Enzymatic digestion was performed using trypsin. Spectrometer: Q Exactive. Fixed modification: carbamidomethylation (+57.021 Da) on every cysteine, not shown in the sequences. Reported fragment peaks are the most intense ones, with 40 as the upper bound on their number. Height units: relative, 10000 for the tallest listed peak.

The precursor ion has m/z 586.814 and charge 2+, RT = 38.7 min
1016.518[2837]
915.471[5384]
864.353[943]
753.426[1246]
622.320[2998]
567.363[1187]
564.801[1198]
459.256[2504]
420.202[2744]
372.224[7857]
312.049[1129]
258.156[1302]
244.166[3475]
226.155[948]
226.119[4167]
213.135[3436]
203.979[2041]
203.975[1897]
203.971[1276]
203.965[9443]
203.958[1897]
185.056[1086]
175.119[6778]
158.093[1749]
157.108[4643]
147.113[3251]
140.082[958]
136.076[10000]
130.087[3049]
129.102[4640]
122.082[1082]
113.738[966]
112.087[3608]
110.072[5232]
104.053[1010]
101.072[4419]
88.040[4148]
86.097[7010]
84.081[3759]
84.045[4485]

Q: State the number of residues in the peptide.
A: Its length is 10 residues.

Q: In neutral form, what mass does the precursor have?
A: M = (m/z − 1.00728) × 2 = 1171.613 Da.

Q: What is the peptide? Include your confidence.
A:
  RTPLVGEMNR 0.99

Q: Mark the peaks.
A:
m/z 175.119: y1
m/z 420.202: y3
m/z 915.471: y8
m/z 1016.518: y9
m/z 258.156: b2
m/z 567.363: b5
m/z 753.426: b7
m/z 157.108: y1-H2O
m/z 158.093: y1-NH3
m/z 84.045: E-H2O immonium
m/z 86.097: L/I immonium
m/z 104.053: M immonium
m/z 112.087: R-NH3 immonium

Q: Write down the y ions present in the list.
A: y1, y3, y8 and y9.

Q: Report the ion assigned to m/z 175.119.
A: You are looking at y1 at m/z 175.119, which corresponds to the last residue (R), charge 1+.

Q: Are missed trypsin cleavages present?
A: The chain stayed uncut after R1, which makes 1.